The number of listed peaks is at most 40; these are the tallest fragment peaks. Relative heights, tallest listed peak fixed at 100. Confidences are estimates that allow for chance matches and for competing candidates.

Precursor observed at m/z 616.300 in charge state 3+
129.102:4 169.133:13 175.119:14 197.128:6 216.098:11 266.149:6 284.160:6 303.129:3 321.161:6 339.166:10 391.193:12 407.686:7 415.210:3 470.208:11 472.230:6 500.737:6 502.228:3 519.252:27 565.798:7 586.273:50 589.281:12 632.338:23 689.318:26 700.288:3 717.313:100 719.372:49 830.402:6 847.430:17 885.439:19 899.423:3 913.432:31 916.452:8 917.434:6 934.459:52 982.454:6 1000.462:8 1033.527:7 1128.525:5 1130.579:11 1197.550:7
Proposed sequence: RWENMPVSQSLQTN[Deamidated]R
Estimated probability: 0.99
Not ruled out: n/a
Mods: deamidation on N14
Chemical formula: C77H123N25O26S
Matched intensity: 93%
Cleavages seen: 11 of 14
Peak identities: 717.31 is b5; 934.46 is y8; 586.27 is b4; 719.37 is y6; 913.43 is b7; 519.25 is y4; 689.32 is a5; 632.34 is y5; 885.44 is a7; 847.43 is y7; 175.12 is y1; 169.13 is internal PV-CO; 391.19 is y3; 1130.58 is y10; 216.10 is internal SQ; 916.45 is y8-H2O; 1000.46 is b8; 1197.55 is b10-H2O; 565.80 is y10^2; 1033.53 is y9; 407.69 is b6^2; 500.74 is b8^2; 917.43 is y8-NH3; 284.16 is internal PVS; 266.15 is internal PVS-H2O; 197.13 is internal PV; 472.23 is b3; 982.45 is b8-H2O; 830.40 is y7-NH3; 1128.53 is b9; 415.21 is y7-H2O^2; 502.23 is y4-NH3; 303.13 is internal SQS; 700.29 is b5-NH3

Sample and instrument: Species of origin: Homo sapiens. Cleaved with trypsin. Spectra were acquired by HCD fragmentation.